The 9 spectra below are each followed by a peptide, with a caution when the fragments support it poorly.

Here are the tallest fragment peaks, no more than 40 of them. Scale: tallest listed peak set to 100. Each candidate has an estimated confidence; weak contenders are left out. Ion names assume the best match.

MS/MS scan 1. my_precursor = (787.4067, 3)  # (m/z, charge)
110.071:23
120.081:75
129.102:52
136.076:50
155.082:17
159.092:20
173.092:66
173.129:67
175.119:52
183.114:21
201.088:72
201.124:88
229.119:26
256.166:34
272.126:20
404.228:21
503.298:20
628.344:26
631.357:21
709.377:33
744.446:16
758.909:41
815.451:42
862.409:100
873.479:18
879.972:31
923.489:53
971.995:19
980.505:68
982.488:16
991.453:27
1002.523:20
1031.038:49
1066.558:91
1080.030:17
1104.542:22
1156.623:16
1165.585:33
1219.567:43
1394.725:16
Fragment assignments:
m/z 175.119: y1
m/z 709.377: y12++
m/z 758.909: y13++
m/z 815.451: y14++
m/z 879.972: y15++
m/z 923.489: y16++
m/z 980.505: y17++
m/z 1031.038: y18++
m/z 1066.558: y19++
m/z 229.119: b2
m/z 971.995: y17-NH3++
m/z 201.124: a2
Sequences that fit: {"EVATNSELVQSGKSEIS(fo)ELRR": 0.10, "EVATNSELVQS(fo)GKSEISELRR": 0.10, "EVATNSELVQSGKS(fo)EISELRR": 0.10}
Precursor neutral mass: 2359.198 Da

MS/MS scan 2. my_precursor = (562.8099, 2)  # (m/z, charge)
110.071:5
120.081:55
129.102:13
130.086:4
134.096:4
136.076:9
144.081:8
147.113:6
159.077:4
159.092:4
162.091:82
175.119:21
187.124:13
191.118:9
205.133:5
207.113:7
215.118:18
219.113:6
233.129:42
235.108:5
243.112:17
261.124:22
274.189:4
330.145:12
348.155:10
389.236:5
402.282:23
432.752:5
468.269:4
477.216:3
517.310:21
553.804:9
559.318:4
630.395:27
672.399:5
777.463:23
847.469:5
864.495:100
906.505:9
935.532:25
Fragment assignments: no assignments
Sequences that fit: no reliable match
Precursor neutral mass: 1123.605 Da

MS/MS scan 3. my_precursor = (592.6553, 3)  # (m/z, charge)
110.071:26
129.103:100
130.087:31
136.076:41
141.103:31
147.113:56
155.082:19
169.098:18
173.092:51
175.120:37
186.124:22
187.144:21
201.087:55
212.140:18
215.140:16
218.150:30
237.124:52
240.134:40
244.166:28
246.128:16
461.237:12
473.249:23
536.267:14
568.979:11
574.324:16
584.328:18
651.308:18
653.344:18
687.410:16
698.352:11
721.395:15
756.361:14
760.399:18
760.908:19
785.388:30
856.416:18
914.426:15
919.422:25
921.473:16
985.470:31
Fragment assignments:
m/z 147.113: y1
m/z 218.150: y2
m/z 461.237: y4
m/z 574.324: y5
m/z 687.410: y6
m/z 653.344: y12++
m/z 760.399: y14++
m/z 568.979: y15+++
m/z 129.103: y1-H2O
m/z 130.087: y1-NH3
m/z 240.134: b2-NH3
m/z 536.267: b10-H2O++
Sequences that fit: {"AK(cam)TLSSNSDKLLNEAK": 0.30, "(cam)-AKTLSSNSDKLLNEAK": 0.05}
Precursor neutral mass: 1774.944 Da

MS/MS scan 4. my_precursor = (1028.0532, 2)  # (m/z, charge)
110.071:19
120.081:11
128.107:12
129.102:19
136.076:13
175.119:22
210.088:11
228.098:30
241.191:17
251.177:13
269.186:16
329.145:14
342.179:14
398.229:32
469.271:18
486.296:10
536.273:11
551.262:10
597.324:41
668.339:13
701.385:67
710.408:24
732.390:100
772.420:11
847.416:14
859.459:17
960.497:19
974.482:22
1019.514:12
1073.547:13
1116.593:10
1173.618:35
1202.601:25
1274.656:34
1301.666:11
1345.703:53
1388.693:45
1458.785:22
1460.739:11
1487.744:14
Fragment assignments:
m/z 175.119: y1
m/z 536.273: y4
m/z 732.390: y6
m/z 847.416: y7
m/z 960.497: y8
m/z 1116.593: y10
m/z 1173.618: y11
m/z 1274.656: y12
m/z 1345.703: y13
m/z 1458.785: y14
m/z 269.186: b2
m/z 398.229: b3
m/z 469.271: b4
m/z 597.324: b5
m/z 710.408: b6
m/z 251.177: b2-H2O
m/z 128.107: a1
m/z 241.191: a2
m/z 329.145: int(EAQ)
m/z 110.071: immonium H
Sequences that fit: {"(ac)-LLEAQIATGGVIDPVHSHR": 0.85}
Mods: acetylation on the N-terminus; Mass error: +0.5 ppm; Precursor neutral mass: 2054.092 Da

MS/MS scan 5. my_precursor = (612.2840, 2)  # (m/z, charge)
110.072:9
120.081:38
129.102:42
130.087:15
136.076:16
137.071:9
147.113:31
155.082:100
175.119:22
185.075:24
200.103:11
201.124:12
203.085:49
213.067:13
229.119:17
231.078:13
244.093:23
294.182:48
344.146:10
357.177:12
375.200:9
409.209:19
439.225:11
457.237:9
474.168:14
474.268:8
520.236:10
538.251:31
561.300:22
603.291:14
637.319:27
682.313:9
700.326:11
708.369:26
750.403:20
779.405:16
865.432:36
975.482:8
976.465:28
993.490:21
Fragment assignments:
m/z 147.113: y1
m/z 294.182: y2
m/z 409.209: y3
m/z 538.251: y4
m/z 637.319: y5
m/z 750.403: y6
m/z 865.432: y7
m/z 993.490: y8
m/z 231.078: b2
m/z 474.168: b4
m/z 129.102: y1-H2O
m/z 130.087: y1-NH3
m/z 520.236: y4-H2O
m/z 975.482: y8-H2O
m/z 976.465: y8-NH3
m/z 213.067: b2-H2O
m/z 203.085: a2
m/z 201.124: int(DL-CO)
m/z 229.119: int(DL)
m/z 244.093: int(QD)
m/z 344.146: int(VED)
m/z 357.177: int(QDL)
m/z 120.081: immonium F
Sequences that fit: {"(ac)-GMQDLVEDFK": 0.80}
Precursor neutral mass: 1222.553 Da

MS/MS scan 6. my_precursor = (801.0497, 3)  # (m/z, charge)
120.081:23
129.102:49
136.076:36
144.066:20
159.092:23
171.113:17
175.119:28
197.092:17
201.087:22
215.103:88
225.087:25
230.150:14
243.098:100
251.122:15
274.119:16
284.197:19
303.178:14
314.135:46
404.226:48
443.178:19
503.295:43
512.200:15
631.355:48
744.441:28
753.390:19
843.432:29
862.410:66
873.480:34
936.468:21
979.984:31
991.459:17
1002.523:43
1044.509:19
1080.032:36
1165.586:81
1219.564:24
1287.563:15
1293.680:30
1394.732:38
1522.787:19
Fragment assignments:
m/z 175.119: y1
m/z 303.178: y3
m/z 404.226: y4
m/z 503.295: y5
m/z 631.355: y6
m/z 744.441: y7
m/z 873.480: y8
m/z 1002.523: y9
m/z 1165.586: y10
m/z 1293.680: y11
m/z 1394.732: y12
m/z 1522.787: y13
m/z 843.432: y14++
m/z 936.468: y15++
m/z 979.984: y16++
m/z 1044.509: y17++
m/z 1080.032: y18++
m/z 243.098: b2
m/z 314.135: b3
m/z 443.178: b4
m/z 753.390: y13-NH3++
m/z 225.087: b2-H2O
m/z 512.200: b5-H2O
m/z 215.103: a2
m/z 201.087: int(EA)
m/z 230.150: int(TK)
m/z 274.119: int(SW)
m/z 136.076: immonium Y
m/z 159.092: immonium W
Sequences that fit: {"(ac)-AEAESWYQTKYEELQVTAGR": 0.85}
Mods: acetylation on the N-terminus; Mass error: +1.6 ppm; Precursor neutral mass: 2400.127 Da

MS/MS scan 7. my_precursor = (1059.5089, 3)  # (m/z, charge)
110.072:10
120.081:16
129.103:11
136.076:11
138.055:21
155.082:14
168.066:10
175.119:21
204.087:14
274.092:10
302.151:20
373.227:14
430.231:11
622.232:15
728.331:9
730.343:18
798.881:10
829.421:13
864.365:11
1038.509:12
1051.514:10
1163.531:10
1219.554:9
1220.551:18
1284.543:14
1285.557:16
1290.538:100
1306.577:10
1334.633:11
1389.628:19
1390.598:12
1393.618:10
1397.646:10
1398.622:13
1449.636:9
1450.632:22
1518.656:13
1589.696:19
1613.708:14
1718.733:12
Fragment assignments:
m/z 175.119: y1
m/z 1284.543: y10
m/z 1397.646: y11
m/z 1220.551: y10-CH4SO
m/z 110.072: immonium H
m/z 120.081: immonium F
m/z 136.076: immonium Y
m/z 1285.557: y10 13C
Sequences that fit: {"LLEM(diox)NLMHAPQVADAILGNQM(ox)FTHYDR": 0.20, "LLEMNLM(diox)HAPQVADAILGNQM(ox)FTHYDR": 0.15}
Precursor neutral mass: 3175.505 Da

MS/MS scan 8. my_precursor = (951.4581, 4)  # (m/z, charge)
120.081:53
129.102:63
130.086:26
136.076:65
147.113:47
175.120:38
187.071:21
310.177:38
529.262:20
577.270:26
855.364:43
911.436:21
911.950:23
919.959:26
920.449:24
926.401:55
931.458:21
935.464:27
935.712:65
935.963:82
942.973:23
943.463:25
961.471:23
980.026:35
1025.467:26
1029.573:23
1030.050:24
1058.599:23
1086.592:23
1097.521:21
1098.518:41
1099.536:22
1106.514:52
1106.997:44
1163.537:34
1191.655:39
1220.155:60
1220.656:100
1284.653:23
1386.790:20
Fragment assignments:
m/z 147.113: y1
m/z 310.177: y2
m/z 961.471: y7
m/z 1098.518: y8
m/z 942.973: y15++
m/z 911.436: b16++
m/z 129.102: y1-H2O
m/z 130.086: y1-NH3
m/z 943.463: y7-H2O
m/z 1099.536: b10-NH3
m/z 935.464: p-CH4SO++++
m/z 120.081: immonium F
m/z 136.076: immonium Y
m/z 935.712: p-CH4SO++++ 13C
m/z 935.963: p-CH4SO++++ 13C2
Sequences that fit: {"LGSNDKEIMKELM(diox)ENGPVQALM(ox)EVHEDFFLYK": 0.20, "LGSNDKEIM(diox)KELMENGPVQALM(ox)EVHEDFFLYK": 0.15}
Precursor neutral mass: 3801.803 Da

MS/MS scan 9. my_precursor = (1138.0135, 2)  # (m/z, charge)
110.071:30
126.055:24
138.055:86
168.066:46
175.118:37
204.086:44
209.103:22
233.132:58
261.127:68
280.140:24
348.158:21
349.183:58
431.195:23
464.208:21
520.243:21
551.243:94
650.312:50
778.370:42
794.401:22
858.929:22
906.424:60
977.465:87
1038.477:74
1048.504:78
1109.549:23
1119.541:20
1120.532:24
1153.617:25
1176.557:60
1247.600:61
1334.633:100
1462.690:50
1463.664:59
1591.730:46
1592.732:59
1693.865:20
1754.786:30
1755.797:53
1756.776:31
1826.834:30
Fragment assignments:
m/z 175.118: y1
m/z 349.183: y3
m/z 464.208: y4
m/z 551.243: y5
m/z 650.312: y6
m/z 778.370: y7
m/z 906.424: y8
m/z 977.465: y9
m/z 1048.504: y10
m/z 1176.557: y11
m/z 1247.600: y12
m/z 1334.633: y13
m/z 1463.664: y14
m/z 1592.732: y15
m/z 1755.797: y16
m/z 1826.834: y17
m/z 261.127: b2
m/z 348.158: b3
m/z 520.243: b5
m/z 431.195: b4-H2O
m/z 233.132: a2
Sequences that fit: {"M(ox)LSTAYEQ(deam)SAQAAQQVSDSSR": 0.65, "M(ox)LSTAYEQSAQAAQQVSDSSR at M+1": 0.25}
Protein: Laminin subunit beta-3 (LAMB3, Q13751); Precursor neutral mass: 2274.012 Da

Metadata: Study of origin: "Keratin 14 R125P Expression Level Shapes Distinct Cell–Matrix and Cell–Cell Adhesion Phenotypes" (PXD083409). This one is from Homo sapiens. The study asks how the expression level of the dominant keratin 14 R125P mutation, which causes epidermolysis bullosa simplex, reshapes the adhesome and matrisome. Integrin adhesion complexes were isolated from isogenic human keratinocyte lines expressing defined ratios of wild-type and mutant K14 and quantified by label-free spectral-count proteomics. Protease: trypsin. Data were collected on Q Exactive HF.